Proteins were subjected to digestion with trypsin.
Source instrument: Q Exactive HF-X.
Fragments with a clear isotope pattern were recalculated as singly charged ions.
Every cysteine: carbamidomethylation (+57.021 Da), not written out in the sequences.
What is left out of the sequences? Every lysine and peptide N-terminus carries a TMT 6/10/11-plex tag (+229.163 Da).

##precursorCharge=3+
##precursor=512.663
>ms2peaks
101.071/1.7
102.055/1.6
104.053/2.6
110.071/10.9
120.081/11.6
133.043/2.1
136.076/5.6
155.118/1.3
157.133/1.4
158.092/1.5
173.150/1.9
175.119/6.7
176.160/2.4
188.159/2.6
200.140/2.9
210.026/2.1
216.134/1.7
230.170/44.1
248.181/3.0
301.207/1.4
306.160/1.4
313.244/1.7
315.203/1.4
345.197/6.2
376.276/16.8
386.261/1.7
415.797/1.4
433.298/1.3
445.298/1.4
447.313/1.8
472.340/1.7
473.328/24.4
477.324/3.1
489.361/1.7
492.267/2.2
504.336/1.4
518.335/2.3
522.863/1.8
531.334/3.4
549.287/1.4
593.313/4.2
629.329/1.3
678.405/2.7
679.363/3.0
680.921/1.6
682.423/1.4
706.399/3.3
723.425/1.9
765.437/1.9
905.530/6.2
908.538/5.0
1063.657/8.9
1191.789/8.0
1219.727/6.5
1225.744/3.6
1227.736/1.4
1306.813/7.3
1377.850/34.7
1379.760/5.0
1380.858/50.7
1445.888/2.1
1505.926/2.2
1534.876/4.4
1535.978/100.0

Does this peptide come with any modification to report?
None to report.

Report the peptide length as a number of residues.
Residues: 7.

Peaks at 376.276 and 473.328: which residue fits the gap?
Delta = 97.052; match: proline (P) (residue mass 97.053).

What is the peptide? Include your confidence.
DFTLKPK
Probability correct: 0.99

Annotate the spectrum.
| m/z | ion |
|---|---|
| 120.081 | imm. F |
| 230.170 | cleaved tag |
| 345.197 | b1 |
| 376.276 | y1 |
| 415.797 | y3 2+ |
| 472.340 | y4 2+ |
| 473.328 | y2 |
| 492.267 | b2 |
| 522.863 | y5 2+ |
| 593.313 | b3 |
| 678.405 | a4 |
| 706.399 | b4 |
| 1063.657 | b5 |
| 1191.789 | y6 |
| 1535.978 | precursor |

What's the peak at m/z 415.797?
Peak at m/z 415.797, assigned y3 2+: the last 3 residues (KPK), charge 2+.

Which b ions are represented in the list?
b1, b2, b3, b4 and b5.

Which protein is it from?
PIN2/TERF1-interacting telomerase inhibitor 1 (PINX1, Q96BK5), residues 288 to 294.

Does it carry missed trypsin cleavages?
None present.